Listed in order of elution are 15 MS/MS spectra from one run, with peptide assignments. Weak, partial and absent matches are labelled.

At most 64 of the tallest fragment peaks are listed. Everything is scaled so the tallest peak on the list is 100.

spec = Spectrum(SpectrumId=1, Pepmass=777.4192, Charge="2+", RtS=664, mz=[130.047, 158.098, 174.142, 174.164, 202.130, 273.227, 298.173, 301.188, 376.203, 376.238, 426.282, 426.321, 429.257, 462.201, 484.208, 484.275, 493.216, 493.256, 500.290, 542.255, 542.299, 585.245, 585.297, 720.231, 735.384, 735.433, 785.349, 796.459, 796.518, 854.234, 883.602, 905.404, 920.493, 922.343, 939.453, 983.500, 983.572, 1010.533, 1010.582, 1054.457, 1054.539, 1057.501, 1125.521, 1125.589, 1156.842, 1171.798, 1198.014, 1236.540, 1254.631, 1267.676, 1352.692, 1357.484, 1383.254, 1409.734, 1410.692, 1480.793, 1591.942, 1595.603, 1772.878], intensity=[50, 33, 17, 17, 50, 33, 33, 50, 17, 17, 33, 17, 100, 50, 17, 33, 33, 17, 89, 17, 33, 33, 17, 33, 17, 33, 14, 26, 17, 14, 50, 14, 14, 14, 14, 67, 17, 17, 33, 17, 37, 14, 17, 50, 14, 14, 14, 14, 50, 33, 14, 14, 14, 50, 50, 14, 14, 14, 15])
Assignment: [iTRAQ4plex]-GVQAAPVTNYYAR [75%]
Peak annotations: 158.098 (y1-NH3); 174.142 (a1); 202.130 (b1); 298.173 (int(PVT)); 301.188 (b2); 429.257 (b3); 500.290 (b4); 983.500 (y8); 1054.539 (y9); 1125.589 (y10); 1352.692 (y12)

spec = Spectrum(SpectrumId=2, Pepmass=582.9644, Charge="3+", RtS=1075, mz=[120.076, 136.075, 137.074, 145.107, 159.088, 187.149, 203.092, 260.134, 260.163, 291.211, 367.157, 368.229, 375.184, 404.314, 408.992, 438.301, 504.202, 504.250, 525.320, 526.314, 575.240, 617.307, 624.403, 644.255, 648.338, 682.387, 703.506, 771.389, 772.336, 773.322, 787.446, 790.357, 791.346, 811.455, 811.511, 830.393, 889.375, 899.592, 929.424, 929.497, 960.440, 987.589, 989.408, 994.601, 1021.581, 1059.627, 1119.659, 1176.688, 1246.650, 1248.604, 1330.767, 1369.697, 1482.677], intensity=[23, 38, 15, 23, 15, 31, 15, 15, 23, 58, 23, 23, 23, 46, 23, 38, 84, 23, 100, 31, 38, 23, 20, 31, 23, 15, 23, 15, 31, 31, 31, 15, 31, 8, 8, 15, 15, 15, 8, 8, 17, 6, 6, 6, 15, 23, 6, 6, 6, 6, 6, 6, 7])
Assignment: [iTRAQ4plex]-DDEASQVAYVSFK[iTRAQ4plex] [99%]
Peak annotations: 136.075 (imm. Y); 145.107 (cleaved tag); 260.134 (b1); 291.211 (y1); 504.202 (b3); 525.320 (y3); 526.314 (y3 13C); 575.240 (b4); 624.403 (y4); 644.255 (b5-H2O); 772.336 (b6-H2O); 773.322 (b6-NH3); 787.446 (y5); 790.357 (b6); 889.375 (b7); 960.440 (b8)

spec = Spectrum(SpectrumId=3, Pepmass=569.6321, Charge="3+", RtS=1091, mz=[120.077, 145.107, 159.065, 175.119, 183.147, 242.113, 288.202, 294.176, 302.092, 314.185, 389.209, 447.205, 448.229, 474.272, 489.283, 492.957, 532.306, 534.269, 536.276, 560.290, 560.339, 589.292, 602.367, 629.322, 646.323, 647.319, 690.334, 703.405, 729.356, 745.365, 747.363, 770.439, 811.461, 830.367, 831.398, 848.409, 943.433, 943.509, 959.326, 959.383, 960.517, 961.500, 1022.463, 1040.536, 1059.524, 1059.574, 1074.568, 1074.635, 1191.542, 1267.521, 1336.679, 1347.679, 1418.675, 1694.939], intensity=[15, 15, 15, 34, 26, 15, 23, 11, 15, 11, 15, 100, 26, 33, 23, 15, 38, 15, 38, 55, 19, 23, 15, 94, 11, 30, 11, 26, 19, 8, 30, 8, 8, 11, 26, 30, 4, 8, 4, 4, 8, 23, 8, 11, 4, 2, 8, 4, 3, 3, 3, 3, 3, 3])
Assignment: [iTRAQ4plex]-MGNLSVLTGTDGEIR [99%]
Peak annotations: 145.107 (cleaved tag); 175.119 (y1); 288.202 (y2); 447.205 (b3); 474.272 (y4); 532.306 (a4); 560.290 (b4); 589.292 (y5); 629.322 (b5-H2O); 647.319 (b5); 690.334 (y6); 729.356 (b6-NH3); 747.363 (y7); 831.398 (y8-NH3); 848.409 (y8); 943.509 (b8-NH3); 960.517 (b8); 961.500 (y9)
Probably co-isolated: [iTRAQ4plex]-IYDPNQETLNSLR, charge 3, m/z 569.63; its peaks: 489.283 (y4); 536.276 (b3); 602.367 (y5); 703.405 (y6)

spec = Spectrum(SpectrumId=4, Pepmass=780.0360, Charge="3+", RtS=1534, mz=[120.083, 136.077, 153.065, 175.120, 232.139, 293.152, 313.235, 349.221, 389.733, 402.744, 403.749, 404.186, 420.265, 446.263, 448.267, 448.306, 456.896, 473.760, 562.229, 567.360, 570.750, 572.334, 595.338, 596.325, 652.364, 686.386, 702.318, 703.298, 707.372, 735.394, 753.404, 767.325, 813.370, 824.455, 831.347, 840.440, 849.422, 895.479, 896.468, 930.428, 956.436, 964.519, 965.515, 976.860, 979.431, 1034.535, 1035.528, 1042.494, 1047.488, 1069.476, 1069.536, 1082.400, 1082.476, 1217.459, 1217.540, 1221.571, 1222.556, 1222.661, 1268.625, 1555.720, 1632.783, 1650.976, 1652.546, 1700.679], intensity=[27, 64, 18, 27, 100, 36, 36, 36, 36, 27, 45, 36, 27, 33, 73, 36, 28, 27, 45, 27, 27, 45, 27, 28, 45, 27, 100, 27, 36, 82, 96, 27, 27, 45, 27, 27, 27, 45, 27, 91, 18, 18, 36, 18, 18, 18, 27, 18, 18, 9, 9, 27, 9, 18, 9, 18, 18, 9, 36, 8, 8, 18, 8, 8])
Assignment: [iTRAQ4plex]-GFVFGTAASAYQVEGM[Oxidation]ASGDGR [90%]
Peak annotations: 120.083 (imm. F); 136.077 (imm. Y); 175.120 (y1); 232.139 (y2); 404.186 (y4); 420.265 (a3); 448.267 (b3); 595.338 (b4); 652.364 (b5); 702.318 (y8-CH4SO); 735.394 (b6-H2O); 753.404 (b6); 824.455 (b7); 895.479 (b8); 896.468 (b8 13C); 930.428 (y10-CH4SO); 964.519 (b9-H2O); 1035.528 (b10-H2O); 1555.720 (b14-NH3)

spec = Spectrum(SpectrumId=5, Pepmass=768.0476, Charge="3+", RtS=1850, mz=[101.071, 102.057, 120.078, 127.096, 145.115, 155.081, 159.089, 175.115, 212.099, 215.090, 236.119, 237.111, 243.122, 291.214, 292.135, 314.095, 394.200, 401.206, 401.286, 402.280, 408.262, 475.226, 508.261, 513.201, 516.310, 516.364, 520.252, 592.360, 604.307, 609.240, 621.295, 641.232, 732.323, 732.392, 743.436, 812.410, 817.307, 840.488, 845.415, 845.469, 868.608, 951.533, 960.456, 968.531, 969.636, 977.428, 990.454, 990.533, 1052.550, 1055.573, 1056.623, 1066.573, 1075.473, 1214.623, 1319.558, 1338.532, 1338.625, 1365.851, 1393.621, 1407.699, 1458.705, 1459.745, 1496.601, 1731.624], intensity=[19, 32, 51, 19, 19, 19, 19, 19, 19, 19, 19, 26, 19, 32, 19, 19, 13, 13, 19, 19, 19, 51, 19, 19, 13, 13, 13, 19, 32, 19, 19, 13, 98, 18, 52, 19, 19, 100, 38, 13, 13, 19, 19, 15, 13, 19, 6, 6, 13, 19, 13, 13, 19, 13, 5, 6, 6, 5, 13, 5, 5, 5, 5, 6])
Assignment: [iTRAQ4plex]-GSWEQIDDTASQPGGLDLLR [99%]
Peak annotations: 101.071 (imm. Q); 102.057 (imm. E); 155.081 (int(PG)); 159.089 (imm. W); 175.115 (y1); 212.099 (int(PGG)); 401.286 (y3); 475.226 (b3); 516.310 (y4); 732.323 (b5); 743.436 (y7); 840.488 (y8); 845.415 (b6); 951.533 (y9-NH3); 960.456 (b7); 968.531 (y9); 1055.573 (y10); 1075.473 (b8)

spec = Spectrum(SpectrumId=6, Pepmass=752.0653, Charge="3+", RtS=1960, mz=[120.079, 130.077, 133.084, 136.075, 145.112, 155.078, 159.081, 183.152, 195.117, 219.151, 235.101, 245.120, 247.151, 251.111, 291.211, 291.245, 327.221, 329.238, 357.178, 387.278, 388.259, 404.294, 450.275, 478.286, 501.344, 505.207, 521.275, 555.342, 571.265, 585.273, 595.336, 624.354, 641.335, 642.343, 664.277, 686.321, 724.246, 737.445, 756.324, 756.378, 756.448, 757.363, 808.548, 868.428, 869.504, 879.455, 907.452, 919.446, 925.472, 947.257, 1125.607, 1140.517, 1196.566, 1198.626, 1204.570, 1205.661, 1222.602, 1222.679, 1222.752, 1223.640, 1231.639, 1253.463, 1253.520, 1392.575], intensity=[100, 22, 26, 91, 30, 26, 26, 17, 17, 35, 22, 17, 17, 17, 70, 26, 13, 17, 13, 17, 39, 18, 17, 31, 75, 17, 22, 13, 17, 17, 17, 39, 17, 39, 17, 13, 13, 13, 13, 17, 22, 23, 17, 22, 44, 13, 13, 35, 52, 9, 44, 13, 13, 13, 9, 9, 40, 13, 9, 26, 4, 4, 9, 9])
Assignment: [iTRAQ4plex]-ALPESLNYPSIGASFSTISR [90%]
Peak annotations: 120.079 (imm. F); 136.075 (imm. Y); 145.112 (cleaved tag); 245.120 (y2-NH3); 329.238 (b2); 555.342 (b4); 624.354 (b5-H2O); 642.343 (b5); 737.445 (b6-H2O); 868.428 (y8); 869.504 (b7); 907.452 (y9-H2O); 925.472 (y9); 1125.607 (y11); 1198.626 (b10-H2O); 1205.661 (y12-NH3); 1222.679 (y12)

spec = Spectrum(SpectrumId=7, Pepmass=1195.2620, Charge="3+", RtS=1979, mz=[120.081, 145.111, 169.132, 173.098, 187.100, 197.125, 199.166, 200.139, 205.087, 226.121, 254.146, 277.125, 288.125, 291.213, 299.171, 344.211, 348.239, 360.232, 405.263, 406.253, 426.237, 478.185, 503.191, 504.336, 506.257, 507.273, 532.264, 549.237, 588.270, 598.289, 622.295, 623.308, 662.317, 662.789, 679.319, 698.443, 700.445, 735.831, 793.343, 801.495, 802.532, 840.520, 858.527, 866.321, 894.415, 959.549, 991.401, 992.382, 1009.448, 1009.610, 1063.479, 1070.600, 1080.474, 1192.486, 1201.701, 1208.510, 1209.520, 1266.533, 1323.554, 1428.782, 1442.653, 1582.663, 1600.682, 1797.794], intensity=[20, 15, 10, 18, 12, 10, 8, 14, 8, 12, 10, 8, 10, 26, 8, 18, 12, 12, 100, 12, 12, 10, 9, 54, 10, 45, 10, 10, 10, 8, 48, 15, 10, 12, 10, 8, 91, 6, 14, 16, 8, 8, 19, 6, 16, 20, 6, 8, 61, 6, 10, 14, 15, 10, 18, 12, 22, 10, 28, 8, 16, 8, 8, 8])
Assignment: [iTRAQ4plex]-QAYNGNTDAEGGFESGAVATANILETGTPVVGGK[iTRAQ4plex] [90%]
Peak annotations: 120.081 (imm. F); 145.111 (cleaved tag); 277.125 (int(FE)); 288.125 (int(TDA)); 291.213 (y1); 299.171 (int(ANI)); 344.211 (b2); 348.239 (y2); 405.263 (y3); 504.336 (y4); 507.273 (b3); 700.445 (y6); 801.495 (y7); 840.520 (y8-H2O); 858.527 (y8); 959.549 (y9); 991.401 (b8-NH3); 1070.600 (y10-H2O); 1201.701 (y11); 1208.510 (b10); 1428.782 (y13)

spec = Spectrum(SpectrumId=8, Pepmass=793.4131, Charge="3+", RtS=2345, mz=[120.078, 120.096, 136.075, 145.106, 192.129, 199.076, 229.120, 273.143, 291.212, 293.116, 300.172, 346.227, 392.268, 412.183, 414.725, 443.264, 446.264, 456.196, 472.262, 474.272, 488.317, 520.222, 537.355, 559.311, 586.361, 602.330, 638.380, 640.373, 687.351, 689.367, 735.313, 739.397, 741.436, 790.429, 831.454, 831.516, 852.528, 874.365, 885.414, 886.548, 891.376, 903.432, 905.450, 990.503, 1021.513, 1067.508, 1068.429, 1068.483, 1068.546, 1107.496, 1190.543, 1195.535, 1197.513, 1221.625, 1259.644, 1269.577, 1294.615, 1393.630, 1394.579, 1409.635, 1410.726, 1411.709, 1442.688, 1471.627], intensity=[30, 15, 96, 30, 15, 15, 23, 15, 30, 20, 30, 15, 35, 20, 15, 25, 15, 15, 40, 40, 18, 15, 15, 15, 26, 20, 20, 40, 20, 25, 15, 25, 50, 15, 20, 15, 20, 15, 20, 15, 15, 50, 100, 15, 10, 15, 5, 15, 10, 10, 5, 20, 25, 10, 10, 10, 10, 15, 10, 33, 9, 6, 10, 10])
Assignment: [iTRAQ4plex]-ETVSQTDYEVDLITTFTK[iTRAQ4plex] [98%]
Peak annotations: 120.078 (imm. F); 136.075 (imm. Y); 291.212 (y1); 392.268 (y2); 446.264 (a3); 474.272 (b3); 640.373 (y4); 689.367 (b5); 741.436 (y5); 790.429 (b6); 905.450 (b7); 1068.483 (b8); 1197.513 (b9); 1393.630 (b11-H2O); 1394.579 (b11-NH3)

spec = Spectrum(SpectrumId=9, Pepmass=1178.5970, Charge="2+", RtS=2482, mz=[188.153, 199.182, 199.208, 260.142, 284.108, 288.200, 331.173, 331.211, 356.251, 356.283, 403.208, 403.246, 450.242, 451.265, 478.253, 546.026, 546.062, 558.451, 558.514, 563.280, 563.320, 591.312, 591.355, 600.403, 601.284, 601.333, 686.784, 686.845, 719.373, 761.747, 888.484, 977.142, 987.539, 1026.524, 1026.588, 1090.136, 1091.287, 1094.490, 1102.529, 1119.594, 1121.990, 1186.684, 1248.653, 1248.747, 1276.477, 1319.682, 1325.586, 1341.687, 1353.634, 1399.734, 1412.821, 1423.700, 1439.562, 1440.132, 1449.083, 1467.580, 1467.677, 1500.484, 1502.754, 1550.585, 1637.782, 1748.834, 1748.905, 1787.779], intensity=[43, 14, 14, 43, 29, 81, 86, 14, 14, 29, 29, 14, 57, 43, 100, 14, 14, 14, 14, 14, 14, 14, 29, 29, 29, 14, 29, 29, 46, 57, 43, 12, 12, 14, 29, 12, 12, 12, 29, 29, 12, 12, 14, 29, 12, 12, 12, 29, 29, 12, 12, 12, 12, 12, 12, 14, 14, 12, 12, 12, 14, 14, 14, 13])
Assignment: [iTRAQ4plex]-DAFLQAVNSFPQFGTADDIR [90%]
Peak annotations: 260.142 (b1); 288.200 (y2); 331.173 (b2); 450.242 (a3); 478.253 (b3); 563.320 (a4); 591.312 (b4); 719.373 (b5); 1102.529 (y10-NH3); 1353.634 (y12); 1467.677 (y13); 1637.782 (y15); 1748.834 (y16-NH3)

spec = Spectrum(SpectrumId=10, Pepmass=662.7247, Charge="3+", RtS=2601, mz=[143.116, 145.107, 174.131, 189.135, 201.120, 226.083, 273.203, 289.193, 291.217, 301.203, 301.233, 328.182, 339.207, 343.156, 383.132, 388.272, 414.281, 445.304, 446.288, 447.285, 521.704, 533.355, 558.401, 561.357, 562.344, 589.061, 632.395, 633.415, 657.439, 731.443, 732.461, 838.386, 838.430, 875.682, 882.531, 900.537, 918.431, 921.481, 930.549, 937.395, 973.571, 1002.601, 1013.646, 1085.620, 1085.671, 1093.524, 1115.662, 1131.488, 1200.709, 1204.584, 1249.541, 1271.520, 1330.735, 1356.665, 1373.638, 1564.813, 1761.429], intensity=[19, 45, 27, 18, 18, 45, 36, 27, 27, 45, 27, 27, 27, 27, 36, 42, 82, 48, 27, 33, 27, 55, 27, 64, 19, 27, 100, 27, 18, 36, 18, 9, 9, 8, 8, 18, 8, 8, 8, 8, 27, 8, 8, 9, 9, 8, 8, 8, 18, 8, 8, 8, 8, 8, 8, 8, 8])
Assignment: [iTRAQ4plex]-GVLFAVQNINEVLGPK[iTRAQ4plex] [99%]
Peak annotations: 273.203 (a2); 291.217 (y1); 301.203 (b2); 388.272 (y2); 414.281 (b3); 445.304 (y3); 533.355 (a4); 561.357 (b4); 632.395 (b5); 657.439 (y5); 882.531 (y7-H2O); 900.537 (y7); 973.571 (b8); 1013.646 (y8); 1200.709 (b10)

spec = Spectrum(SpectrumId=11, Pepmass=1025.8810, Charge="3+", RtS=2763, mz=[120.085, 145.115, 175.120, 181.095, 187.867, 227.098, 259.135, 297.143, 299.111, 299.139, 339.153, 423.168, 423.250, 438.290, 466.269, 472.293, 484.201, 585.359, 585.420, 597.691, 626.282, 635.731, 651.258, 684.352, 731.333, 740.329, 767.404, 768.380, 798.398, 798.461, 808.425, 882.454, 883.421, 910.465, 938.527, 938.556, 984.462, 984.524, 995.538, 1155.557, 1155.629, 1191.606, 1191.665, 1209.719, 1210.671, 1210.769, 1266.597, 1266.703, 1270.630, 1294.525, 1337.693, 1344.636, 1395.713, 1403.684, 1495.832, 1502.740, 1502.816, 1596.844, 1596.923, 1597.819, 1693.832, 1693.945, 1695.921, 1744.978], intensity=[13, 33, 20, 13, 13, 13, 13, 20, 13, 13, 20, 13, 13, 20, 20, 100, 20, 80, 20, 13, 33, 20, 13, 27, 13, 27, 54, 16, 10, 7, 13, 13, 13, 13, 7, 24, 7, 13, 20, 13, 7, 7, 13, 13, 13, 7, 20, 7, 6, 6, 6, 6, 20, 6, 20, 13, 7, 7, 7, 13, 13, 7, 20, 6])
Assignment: [iTRAQ4plex]-IVDIPPSALAFNPTTGAGTIIDSGTVFTR [90%]
Peak annotations: 120.085 (imm. F); 175.120 (y1); 259.135 (y2-NH3); 423.250 (y3); 466.269 (int(PPSAL)); 472.293 (b3); 585.359 (b4); 767.404 (y7); 882.454 (y8); 995.538 (y9); 1191.665 (y11-H2O); 1266.703 (y12); 1337.693 (y13); 1495.832 (y15); 1596.844 (y16); 1693.832 (y17)

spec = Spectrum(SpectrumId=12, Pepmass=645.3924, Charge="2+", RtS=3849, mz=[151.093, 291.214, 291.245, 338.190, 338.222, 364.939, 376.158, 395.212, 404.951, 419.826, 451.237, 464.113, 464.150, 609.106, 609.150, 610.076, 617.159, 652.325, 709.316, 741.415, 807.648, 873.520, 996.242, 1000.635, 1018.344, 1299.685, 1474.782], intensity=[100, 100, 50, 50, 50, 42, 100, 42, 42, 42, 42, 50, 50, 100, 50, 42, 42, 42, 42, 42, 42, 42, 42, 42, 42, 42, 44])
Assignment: not identified

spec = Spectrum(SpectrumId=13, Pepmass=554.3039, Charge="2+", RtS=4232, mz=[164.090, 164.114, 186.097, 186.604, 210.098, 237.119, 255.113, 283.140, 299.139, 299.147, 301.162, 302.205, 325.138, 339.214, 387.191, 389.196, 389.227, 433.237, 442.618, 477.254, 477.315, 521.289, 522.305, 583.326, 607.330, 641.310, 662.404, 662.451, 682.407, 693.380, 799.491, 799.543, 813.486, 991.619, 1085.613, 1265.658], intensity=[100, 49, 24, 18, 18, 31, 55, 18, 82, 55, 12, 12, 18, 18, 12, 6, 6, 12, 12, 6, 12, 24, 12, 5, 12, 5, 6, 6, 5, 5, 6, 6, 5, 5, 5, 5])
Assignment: no peptide assigned

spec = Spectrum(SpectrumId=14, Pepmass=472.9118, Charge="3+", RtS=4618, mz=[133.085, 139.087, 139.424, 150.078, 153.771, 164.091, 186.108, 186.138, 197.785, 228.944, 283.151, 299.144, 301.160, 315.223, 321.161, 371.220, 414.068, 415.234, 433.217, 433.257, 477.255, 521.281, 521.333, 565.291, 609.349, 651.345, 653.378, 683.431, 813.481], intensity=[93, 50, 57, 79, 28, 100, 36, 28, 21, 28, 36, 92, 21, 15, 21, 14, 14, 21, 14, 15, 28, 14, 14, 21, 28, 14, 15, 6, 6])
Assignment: unassigned

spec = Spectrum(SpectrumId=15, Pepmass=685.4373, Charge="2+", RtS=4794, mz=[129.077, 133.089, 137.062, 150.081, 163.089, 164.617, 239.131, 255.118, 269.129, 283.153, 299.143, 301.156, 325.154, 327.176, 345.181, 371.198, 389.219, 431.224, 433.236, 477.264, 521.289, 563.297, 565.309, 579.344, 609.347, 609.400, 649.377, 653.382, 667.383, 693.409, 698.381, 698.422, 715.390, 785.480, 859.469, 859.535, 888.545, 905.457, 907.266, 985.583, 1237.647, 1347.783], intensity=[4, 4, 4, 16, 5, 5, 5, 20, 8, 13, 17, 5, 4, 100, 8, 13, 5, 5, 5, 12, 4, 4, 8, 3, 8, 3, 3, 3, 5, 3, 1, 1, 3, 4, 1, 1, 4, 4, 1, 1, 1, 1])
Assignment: no reliable match

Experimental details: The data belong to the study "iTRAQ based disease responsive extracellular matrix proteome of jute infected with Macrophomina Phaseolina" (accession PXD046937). Taxonomy: Corchorus olitorius. The proteins underwent trypsin digestion. Measurements were performed with TripleTOF 6600 as the instrument.